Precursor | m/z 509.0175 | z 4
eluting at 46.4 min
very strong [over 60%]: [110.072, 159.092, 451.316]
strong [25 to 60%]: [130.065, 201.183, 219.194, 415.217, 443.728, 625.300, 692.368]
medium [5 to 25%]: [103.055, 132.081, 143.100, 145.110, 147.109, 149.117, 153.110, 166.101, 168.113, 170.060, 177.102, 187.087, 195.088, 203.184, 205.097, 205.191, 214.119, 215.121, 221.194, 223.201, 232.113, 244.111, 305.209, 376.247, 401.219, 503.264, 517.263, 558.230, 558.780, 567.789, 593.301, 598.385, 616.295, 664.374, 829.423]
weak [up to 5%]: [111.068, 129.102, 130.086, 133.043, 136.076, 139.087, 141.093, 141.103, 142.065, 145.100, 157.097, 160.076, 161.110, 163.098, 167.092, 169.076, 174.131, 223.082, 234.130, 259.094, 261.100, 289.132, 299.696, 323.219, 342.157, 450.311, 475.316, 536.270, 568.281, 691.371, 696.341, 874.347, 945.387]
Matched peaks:
451.316: y1 +K[iTRAQ8plex]
598.385: y2 +F
299.696: y2 2+
376.247: b1 +[iTRAQ8plex]-A
593.301: b3 +C[Carbamidomethyl]G
692.368: b4 +V
829.423: b5 +H
415.217: b5 2+
443.728: b6 2+ +G
517.263: b7 2+ +F
567.789: b8 2+ +T
625.300: b9 2+ +D
558.780: b8-H2O 2+
616.295: b9-H2O 2+
664.374: a4
129.102: internal GV-CO
157.097: internal GV
167.092: internal HG-CO
177.102: internal GF-CO
195.088: internal HG
205.097: internal GF
342.157: internal HGF
110.072: imm(H)
133.043: imm(C(cam))
159.092: imm(W)
Candidate: [iTRAQ8plex]-AC[Carbamidomethyl]GVHGFTDWFK[iTRAQ8plex] (0.99)
Formula: C80[13C]14H137N23[15N]2O23S
Mass error: -2.0 ppm
Intensity explained: 59%
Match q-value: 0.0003
Precursor neutral mass: 2032.041 Da
Stretches of unproven order: C2-G3

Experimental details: enzyme=trypsin. Analysis was carried out on Q Exactive.